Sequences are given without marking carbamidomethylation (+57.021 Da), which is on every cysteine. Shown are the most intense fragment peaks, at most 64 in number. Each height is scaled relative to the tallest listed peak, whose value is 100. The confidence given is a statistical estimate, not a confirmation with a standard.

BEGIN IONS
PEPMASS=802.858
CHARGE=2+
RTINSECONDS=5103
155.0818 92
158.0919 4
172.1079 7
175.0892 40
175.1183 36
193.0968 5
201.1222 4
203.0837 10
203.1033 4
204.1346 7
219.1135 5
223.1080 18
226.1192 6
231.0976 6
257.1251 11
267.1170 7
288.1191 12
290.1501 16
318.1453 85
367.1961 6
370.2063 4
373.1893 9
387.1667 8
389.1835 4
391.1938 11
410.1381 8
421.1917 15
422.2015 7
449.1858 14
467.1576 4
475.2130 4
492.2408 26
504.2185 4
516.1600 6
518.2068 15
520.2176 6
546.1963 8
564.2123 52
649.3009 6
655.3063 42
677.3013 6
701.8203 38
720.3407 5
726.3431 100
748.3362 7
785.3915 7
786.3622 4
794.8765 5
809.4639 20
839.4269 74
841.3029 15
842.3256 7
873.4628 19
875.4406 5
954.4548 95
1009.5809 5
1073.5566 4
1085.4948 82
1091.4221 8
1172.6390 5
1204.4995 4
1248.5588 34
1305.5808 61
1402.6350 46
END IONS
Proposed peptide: AMPGYMDIAYTSER (confidence 0.99)
Formula: C69H105N17O23S2; Precursor neutral mass: 1603.701 Da
Fragment assignments:
155.0818: int(PG)
158.0919: y1-NH3
175.0892: a2
175.1183: y1
203.0837: b2
318.1453: int(PGY)
391.1938: y3
410.1381: int(YMD)
449.1858: int(MPGY)
467.1576: int(GYMD)
475.2130: y4-NH3
492.2408: y4
564.2123: int(PGYMD)
655.3063: y5
677.3013: int(PGYMDI)
701.8203: y12++
726.3431: y6
839.4269: y7
954.4548: y8
1085.4948: y9
1248.5588: y10
1305.5808: y11
1402.6350: y12

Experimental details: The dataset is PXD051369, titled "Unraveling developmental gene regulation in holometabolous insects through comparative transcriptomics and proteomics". Biological source: Bombyx mori. Recorded for this sample: material: whole animal; time: egg, freshly laid (white); stage: egg. The proteins had been digested by trypsin. Instrument used: Orbitrap Exploris 480. Fragmentation used: HCD.